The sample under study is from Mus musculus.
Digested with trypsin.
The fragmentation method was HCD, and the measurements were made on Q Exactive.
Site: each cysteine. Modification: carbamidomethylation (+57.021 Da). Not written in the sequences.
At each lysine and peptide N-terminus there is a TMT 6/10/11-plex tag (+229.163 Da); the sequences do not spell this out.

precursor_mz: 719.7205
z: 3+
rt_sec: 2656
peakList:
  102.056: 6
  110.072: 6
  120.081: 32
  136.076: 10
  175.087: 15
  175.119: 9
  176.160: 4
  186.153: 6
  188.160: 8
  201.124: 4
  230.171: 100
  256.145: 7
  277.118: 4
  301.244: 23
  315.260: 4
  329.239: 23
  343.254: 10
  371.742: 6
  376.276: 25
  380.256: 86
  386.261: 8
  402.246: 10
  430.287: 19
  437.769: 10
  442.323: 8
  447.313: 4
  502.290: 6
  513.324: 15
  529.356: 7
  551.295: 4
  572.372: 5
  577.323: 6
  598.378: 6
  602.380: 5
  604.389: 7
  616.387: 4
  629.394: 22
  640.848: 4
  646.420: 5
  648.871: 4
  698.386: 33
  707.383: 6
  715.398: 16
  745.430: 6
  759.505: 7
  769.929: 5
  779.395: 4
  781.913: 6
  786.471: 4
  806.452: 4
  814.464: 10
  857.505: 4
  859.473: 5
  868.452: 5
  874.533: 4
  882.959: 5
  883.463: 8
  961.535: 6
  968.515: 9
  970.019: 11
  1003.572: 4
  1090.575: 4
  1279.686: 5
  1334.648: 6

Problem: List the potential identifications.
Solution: VTM(ox)W(ox)VFEEDIGGRK (90%)

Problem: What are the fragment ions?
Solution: 230.17 whole tag, 380.26 y5^2, 698.39 prec-64^3, 120.08 imm(F), 376.28 y1, 329.24 b1, 301.24 a1, 629.39 y4-17, 430.29 b2, 715.40 b4-64, 513.32 b3-64, 437.77 y6^2, 814.46 b5-64, 759.51 y5, 371.74 y5-17^2, 781.91 y11-18^2, 502.29 y7^2, 102.06 imm(E), 1334.65 b9-64, 961.54 b6-64, 577.32 b3, 646.42 y4, 1279.69 y9, 572.37 y3-17, 874.53 y6, 277.12 internal FE, 1003.57 y7, 857.51 y6-17, 779.40 b4, 1090.58 b7-64